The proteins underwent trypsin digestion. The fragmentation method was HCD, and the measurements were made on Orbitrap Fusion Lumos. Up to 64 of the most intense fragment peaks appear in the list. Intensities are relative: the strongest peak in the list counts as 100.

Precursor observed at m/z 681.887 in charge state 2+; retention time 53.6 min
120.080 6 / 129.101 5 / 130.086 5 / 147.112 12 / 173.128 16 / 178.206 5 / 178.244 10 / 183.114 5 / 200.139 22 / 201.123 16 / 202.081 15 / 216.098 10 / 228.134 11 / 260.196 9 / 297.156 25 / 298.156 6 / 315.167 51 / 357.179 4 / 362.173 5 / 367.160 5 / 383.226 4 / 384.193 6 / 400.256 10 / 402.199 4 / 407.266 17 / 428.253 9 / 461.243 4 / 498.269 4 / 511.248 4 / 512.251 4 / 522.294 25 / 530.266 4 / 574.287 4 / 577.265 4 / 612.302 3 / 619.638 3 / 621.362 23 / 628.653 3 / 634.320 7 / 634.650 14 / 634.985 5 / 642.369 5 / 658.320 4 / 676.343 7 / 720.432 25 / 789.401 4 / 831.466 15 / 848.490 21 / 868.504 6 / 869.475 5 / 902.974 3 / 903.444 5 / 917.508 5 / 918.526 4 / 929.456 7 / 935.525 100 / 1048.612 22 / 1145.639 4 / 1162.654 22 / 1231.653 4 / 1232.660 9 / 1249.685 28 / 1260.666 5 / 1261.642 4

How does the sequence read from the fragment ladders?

The neutral mass calculated from the precursor m/z 681.887 and charge 2+ is 1361.759 Da.

y series, read from the C-terminus, beginning at water plus a proton (19.018):
y1 147.112: +128.094 = K
y2 260.196: +113.084 = L/I
y3 407.266: +147.070 = F
y4 522.294: +115.028 = D
y5 621.362: +99.068 = V
y6 720.432: +99.070 = V
y7 848.490: +128.058 = Q
y8 935.525: +87.035 = S
y9 1048.612: +113.087 = L/I
y10 1162.654: +114.042 = N
y11 1249.685: +87.031 = S
Intact peptide (MH+) less the final y ion: 113.08 = L/I

b ladder, starting at 1.007 for a proton, read from the N-terminus:
b2 201.123: +200.116 = possibly L/I + S, or T + V
b3 315.167: +114.044 = N
b4 428.253: +113.086 = L/I

The matched sequence, ISNLSQVVDFIK, has a theoretical mass of 1361.755 Da. These steps cannot tell L from I.

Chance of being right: 99%
Fragment annotation: 120.080 Imm-F, 129.101 y1-18, 130.086 y1-17, 147.112 y1, 173.128 a2, 183.114 b2-18, 200.139 internal NL-28, 201.123 b2, 202.081 internal SN, 216.098 internal SQ, 228.134 internal NL, 260.196 y2, 297.156 b3-18, 315.167 b3, 362.173 internal VDF, 400.256 a4, 402.199 internal SNLS, 407.266 y3, 428.253 b4, 461.243 internal VVDF, 522.294 y4, 621.362 y5, 720.432 y6, 831.466 y7-17, 848.490 y7, 917.508 y8-18, 935.525 y8, 1048.612 y9, 1162.654 y10, 1232.660 y11-17, 1249.685 y11